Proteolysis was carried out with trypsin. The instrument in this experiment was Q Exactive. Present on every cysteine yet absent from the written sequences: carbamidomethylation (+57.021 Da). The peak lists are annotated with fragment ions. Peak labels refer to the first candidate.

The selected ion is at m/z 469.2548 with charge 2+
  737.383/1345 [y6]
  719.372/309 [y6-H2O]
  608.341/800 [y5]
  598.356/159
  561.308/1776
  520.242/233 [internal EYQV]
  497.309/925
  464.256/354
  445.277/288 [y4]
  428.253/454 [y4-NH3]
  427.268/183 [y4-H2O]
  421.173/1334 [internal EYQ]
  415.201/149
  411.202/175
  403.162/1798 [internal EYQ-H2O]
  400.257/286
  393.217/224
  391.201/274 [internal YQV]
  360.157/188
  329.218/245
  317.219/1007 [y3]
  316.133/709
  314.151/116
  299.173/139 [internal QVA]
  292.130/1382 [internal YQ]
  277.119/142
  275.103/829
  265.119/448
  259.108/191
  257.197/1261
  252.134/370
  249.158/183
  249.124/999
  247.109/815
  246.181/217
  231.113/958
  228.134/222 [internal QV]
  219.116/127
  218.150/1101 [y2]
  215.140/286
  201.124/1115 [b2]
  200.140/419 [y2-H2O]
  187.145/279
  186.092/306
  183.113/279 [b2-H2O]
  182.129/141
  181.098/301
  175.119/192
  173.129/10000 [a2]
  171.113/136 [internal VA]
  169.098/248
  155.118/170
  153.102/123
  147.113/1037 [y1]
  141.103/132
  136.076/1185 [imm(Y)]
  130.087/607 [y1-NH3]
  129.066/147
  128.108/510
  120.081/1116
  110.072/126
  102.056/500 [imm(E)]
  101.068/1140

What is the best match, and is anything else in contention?
SLEYQVAK [high]

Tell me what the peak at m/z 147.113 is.
Ion y1 is the peak at m/z 147.113: the last residue (K), charge 1+.

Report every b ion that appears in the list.
b2.

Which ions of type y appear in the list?
y1, y2, y3, y4, y5 and y6.

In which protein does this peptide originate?
ABC3 transporter permease protein domain-containing protein (HMPREF9195_02081, A0AA87NNP9, Treponema medium), residues 45 to 52.